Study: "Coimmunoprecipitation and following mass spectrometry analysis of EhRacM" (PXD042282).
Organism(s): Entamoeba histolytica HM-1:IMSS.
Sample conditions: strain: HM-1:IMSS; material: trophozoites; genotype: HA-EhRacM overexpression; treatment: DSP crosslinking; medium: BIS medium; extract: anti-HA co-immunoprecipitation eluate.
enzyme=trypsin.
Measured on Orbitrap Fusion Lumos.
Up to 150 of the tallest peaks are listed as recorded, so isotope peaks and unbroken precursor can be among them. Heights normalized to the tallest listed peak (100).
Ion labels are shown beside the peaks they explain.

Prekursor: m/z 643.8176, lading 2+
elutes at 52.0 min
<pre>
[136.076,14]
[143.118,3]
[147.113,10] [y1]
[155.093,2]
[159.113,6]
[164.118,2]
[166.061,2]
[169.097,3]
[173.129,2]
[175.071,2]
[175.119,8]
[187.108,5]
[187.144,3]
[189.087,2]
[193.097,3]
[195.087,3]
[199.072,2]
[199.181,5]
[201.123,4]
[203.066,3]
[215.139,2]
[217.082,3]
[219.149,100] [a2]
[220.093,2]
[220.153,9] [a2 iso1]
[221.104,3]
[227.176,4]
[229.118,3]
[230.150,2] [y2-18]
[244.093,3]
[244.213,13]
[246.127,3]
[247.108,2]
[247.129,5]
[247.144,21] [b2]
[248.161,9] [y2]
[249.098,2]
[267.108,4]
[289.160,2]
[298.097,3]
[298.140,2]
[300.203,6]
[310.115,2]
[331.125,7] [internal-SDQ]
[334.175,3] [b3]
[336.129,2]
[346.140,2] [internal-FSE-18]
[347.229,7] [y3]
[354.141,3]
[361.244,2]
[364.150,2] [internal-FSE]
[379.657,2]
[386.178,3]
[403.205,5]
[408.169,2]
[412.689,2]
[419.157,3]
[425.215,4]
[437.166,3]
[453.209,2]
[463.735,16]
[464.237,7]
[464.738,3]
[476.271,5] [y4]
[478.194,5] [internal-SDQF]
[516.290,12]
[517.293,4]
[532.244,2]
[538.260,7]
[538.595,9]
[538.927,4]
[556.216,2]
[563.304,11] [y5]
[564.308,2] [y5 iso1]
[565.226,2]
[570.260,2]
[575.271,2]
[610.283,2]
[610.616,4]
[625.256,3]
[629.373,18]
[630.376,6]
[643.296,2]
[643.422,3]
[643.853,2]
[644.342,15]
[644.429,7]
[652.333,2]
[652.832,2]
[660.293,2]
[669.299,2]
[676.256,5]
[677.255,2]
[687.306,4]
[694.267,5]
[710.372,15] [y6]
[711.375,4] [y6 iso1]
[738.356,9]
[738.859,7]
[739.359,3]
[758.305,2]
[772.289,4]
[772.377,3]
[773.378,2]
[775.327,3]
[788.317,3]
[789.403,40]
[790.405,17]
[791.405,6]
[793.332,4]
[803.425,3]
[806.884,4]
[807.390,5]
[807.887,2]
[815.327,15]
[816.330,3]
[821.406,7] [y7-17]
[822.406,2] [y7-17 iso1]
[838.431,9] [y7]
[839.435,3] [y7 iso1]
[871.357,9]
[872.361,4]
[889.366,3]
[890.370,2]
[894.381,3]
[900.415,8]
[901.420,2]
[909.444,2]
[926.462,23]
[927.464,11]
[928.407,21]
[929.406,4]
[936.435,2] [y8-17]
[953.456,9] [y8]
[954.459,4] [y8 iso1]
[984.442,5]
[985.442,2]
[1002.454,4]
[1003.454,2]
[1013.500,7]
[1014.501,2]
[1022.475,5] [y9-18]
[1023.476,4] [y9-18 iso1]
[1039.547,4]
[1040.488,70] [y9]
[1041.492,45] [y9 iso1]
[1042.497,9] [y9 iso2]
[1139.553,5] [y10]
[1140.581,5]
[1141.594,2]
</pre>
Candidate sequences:
* FVSDQFSEVTK: 99%
Modifications: none | Calculated mass: 1285.6190 Da | Matched intensity: 40% | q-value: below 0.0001 | From protein: Rab family GTPase (EHI_059670, B1N3J0) | Location: 576-586 | Species: Entamoeba histolytica | Precursor neutral mass: 1285.621 Da
Likely also present: VSEHGDYTIHC(+57.02)LLNNR (3+, m/z 643.31): y1 (175.12); b2 (187.11); y2 (289.16); y3 (403.21); b4 (453.21); y4 (516.29); b6 (625.26); y5 (629.37); b7 (788.32); y6 (789.40); b8 (889.37); y7 (926.46); b9 (1002.45); y8 (1039.55)